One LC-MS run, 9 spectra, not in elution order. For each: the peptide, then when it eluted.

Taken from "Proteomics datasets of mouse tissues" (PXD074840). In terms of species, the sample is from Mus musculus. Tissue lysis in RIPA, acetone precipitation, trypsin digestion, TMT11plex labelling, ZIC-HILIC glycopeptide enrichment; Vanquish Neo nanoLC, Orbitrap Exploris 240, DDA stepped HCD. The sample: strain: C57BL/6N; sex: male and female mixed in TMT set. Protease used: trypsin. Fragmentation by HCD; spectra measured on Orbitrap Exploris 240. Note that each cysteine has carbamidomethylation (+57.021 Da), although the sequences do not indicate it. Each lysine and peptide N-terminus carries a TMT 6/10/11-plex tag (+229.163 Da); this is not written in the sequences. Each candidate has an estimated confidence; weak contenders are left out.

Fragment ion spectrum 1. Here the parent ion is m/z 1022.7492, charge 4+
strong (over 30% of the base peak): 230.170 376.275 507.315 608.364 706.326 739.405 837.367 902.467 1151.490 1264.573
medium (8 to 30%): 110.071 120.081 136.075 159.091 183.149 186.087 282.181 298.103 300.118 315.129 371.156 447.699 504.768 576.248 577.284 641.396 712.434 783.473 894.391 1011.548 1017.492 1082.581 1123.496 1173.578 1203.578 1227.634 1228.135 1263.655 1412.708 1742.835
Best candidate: TMDEMGQEIPSDAPWKAPLAEEWDYMTMK, probability 99%
Assigned peaks:
136.075,imm Y
159.091,imm W
186.087,internal-GQ
230.170,cleaved tag
282.181,internal-APL
300.118,internal-PSD
315.129,internal-GQE
371.156,internal-PSDA
376.275,y1
507.315,y2
577.284,b3
608.364,y3
641.396,internal-PWK
706.326,b4
712.434,internal-APWK
739.405,y4
837.367,b5
894.391,b6
902.467,y5
1017.492,y6
1123.496,a8
1151.490,b8
1173.578,b17^2+
1203.578,y7
1227.634,y16^2+
1228.135,y16^2+ M+1
1264.573,b9
1412.708,y20^2+
1742.835,y12
RT: 80.0 min

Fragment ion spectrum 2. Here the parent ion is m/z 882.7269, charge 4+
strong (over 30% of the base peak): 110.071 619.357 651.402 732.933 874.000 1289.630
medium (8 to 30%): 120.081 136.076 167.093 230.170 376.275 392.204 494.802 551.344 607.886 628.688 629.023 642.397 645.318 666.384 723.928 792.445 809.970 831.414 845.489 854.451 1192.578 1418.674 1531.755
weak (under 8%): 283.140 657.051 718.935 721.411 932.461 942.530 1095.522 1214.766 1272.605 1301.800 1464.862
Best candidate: KNWTLLSYPGAGHLIEPPYTPLCQASR, probability 99%
Assigned peaks:
110.071,imm H
136.076,imm Y
230.170,cleaved tag
283.140,internal-PGAG
494.802,b4^2+
551.344,b5^2+
607.886,b6^2+
628.688,b13^3+
629.023,b13^3+ M+1
642.397,b7-H2O^2+
645.318,y11^2+
651.402,b7^2+
666.384,b14^3+
723.928,b8-H2O^2+
732.933,b8^2+
809.970,b10^2+
831.414,y7
845.489,b11^2+
874.000,b12^2+
932.461,y8
942.530,b13^2+
1095.522,y9
1192.578,y10
1214.766,b6
1272.605,y11-NH3
1289.630,y11
1301.800,b7
1418.674,y12
1464.862,b8
1531.755,y13
RT: 65.4 min

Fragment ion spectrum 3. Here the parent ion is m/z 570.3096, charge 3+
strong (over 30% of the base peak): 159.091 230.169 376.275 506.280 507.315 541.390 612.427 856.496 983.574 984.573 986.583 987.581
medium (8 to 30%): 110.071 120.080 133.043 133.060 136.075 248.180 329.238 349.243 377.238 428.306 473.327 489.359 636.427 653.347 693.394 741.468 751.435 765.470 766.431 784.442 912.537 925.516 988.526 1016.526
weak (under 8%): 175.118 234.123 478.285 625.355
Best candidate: VVLAEDCWMK, probability 99%
Assigned peaks:
133.043,imm C(cam)
159.091,imm W
230.169,cleaved tag
329.238,b1
376.275,y1
428.306,b2
507.315,y2
541.390,b3
612.427,b4
693.394,y3
741.468,b5
856.496,b6
988.526,a7
1016.526,b7
RT: 59.3 min

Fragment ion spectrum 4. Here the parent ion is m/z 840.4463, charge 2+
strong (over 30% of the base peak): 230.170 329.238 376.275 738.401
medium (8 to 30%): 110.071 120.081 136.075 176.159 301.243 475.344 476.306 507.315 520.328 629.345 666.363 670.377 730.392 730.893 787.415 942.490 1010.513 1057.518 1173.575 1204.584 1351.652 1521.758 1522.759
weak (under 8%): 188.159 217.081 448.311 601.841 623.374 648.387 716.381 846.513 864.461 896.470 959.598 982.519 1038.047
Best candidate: VFFDTGNYMK, probability 99%
Assigned peaks:
120.081,imm F
136.075,imm Y
217.081,internal-DT
230.170,cleaved tag
301.243,a1
329.238,b1
376.275,y1
448.311,a2
476.306,b2
507.315,y2
623.374,b3
670.377,y3
738.401,b4
896.470,b6
942.490,y6
982.519,a7
1010.513,b7
1057.518,y7
1173.575,b8
1204.584,y8
1351.652,y9
RT: 60.6 min

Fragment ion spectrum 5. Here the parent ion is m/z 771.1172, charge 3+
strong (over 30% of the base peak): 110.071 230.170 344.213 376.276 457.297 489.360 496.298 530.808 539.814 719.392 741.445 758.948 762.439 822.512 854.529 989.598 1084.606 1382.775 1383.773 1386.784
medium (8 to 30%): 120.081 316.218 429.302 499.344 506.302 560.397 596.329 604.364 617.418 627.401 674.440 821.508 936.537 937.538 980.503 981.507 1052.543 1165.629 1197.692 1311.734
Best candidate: GIVQNLHSMLPFQQLK, probability 99%
Assigned peaks:
110.071,imm H
120.081,imm F
230.170,cleaved tag
376.276,y1
489.360,y2
496.298,b7^2+
499.344,b3
530.808,b8-H2O^2+
539.814,b8^2+
596.329,b9-H2O^2+
617.418,y3
627.401,b4
741.445,b5
854.529,b6
989.598,y6
RT: 67.6 min

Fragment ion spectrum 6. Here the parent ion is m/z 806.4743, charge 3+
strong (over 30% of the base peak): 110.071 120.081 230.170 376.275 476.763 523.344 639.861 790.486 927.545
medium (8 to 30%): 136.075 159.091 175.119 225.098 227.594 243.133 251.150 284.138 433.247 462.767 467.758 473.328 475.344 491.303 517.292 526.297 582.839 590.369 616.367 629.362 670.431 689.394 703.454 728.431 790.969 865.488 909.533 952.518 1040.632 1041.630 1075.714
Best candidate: VWNVHSVLNVLHSLVDK, probability 99%
Assigned peaks:
110.071,imm H
159.091,imm W
225.098,internal-HS
230.170,cleaved tag
251.150,internal-LH
376.275,y1
433.247,b5^2+
467.758,b6-H2O^2+
476.763,b6^2+
491.303,y2
517.292,b7-H2O^2+
526.297,b7^2+
582.839,b8^2+
590.369,y3
629.362,b3
639.861,b9^2+
689.394,b10^2+
703.454,y4
728.431,b4
790.486,y5
865.488,b5
909.533,y6-H2O
927.545,y6
952.518,b6
1040.632,y7
1041.630,y7 M+1
RT: 84.8 min

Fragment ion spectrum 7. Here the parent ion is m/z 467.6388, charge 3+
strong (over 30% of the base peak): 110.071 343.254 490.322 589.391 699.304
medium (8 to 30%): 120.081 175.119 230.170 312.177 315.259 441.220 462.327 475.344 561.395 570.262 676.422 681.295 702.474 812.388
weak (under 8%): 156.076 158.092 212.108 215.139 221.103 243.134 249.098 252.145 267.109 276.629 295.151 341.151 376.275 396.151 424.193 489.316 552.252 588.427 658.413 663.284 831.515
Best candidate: LFVSHIVK, probability 99%
Assigned peaks:
110.071,imm H
120.081,imm F
230.170,cleaved tag
315.259,a1
343.254,b1
376.275,y1
462.327,a2
475.344,y2
490.322,b2
561.395,a3
588.427,y3
589.391,b3
658.413,b4-H2O
676.422,b4
Likely co-fragmented peptide: LFVLEEEHR, charge 3, m/z 467.60; its peaks: y1 175.119, y2 312.177, y3 441.220, y4 570.262, y5 699.304, b4 702.474, y6 812.388, b5 831.515
RT: 50.2 min

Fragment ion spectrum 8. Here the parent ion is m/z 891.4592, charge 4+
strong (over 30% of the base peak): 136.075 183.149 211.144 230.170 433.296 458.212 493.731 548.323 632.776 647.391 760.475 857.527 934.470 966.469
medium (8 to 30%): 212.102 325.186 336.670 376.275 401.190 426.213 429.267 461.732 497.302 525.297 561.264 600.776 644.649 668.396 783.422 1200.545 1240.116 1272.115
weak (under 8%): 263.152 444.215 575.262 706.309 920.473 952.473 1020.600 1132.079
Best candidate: GTHM[Oxidation]ENAYDFYKPNLASEYPLVDGK, probability 99%
Assigned peaks:
136.075,imm Y
183.149,internal-PL-CO
211.144,internal-PL
212.102,internal-PN
230.170,cleaved tag
263.152,b3^2+
325.186,internal-PNL
336.670,b4^2+
376.275,y1
401.190,b5^2+
429.267,y6^2+
433.296,y2
458.212,b6^2+
493.731,b7^2+
497.302,a3
525.297,b3
548.323,y3
575.262,b8^2+
632.776,b9^2+
644.649,b12^3+
647.391,y4
668.396,internal-FYK
706.309,b10^2+
760.475,y5
783.422,internal-DFYK
857.527,y6
966.469,b12^2+
1020.600,y7
1200.545,b9-CH4SO
1272.115,b18^2+
RT: 56.7 min

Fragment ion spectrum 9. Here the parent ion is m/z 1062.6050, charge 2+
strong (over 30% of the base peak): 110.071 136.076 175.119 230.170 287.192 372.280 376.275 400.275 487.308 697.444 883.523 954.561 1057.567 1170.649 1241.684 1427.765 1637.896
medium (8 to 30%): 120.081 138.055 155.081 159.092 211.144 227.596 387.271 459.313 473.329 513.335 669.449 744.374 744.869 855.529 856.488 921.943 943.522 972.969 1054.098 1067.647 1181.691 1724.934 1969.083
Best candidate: GLSPIWAINSPATAEVIR, probability 99%
Assigned peaks:
159.092,imm W
175.119,y1
211.144,internal-PI
230.170,cleaved tag
287.192,b1
372.280,a2
387.271,y3
400.275,b2
459.313,a3
487.308,b3
669.449,a5
697.444,b5
855.529,a6
856.488,y8
883.523,b6
943.522,y9
954.561,b7
1054.098,precursor-NH3^2+
1057.567,y10
1067.647,b8
1170.649,y11
1181.691,b9
1241.684,y12
1427.765,y13
1637.896,y15
1724.934,y16
RT: 68.7 min